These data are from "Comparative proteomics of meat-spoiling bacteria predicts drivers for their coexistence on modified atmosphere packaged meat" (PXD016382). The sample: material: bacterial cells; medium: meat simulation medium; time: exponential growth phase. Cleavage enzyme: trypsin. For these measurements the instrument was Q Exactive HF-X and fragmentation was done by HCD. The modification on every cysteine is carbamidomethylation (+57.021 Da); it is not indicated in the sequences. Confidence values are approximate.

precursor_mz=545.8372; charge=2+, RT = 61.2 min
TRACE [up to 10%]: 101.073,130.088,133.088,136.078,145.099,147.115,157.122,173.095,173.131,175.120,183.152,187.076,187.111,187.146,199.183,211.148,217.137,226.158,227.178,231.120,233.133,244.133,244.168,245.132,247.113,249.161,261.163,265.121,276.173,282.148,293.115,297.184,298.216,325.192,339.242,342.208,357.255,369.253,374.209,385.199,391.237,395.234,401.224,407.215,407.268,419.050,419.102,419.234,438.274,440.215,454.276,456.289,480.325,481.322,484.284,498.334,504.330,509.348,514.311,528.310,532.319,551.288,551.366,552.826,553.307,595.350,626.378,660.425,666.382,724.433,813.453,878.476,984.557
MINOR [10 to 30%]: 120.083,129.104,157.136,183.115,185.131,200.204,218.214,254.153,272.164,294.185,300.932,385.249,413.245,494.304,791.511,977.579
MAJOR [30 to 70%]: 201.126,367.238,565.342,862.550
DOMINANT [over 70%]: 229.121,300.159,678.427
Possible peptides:
1. LDAIIASIFK - 0.99
Precursor mass error: +15.1 ppm; Bonds covered: 9 of 9; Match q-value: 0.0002; Residues the ladder does not order: none
Fragment assignments: {"imm. F": 120.08, "y1-H2O": 129.10, "y1-NH3": 130.09, "y1": 147.12, "int(AI-CO)": 157.14, "int(AI)": 185.13, "int(II-CO)": 199.18, "a2": 201.13, "int(II)": 227.18, "b2": 229.12, "int(IF)": 261.16, "a3": 272.16, "y2-H2O": 276.17, "b3-H2O": 282.15, "y2": 294.19, "int(AII)": 298.22, "b3": 300.16, "int(AIIA)": 369.25, "a4": 385.25, "b4-H2O": 395.23, "y3": 407.27, "b4": 413.25, "int(ASIF)": 419.23, "y4": 494.30, "y5": 565.34, "y6": 678.43, "y7": 791.51, "y8": 862.55, "y9": 977.58}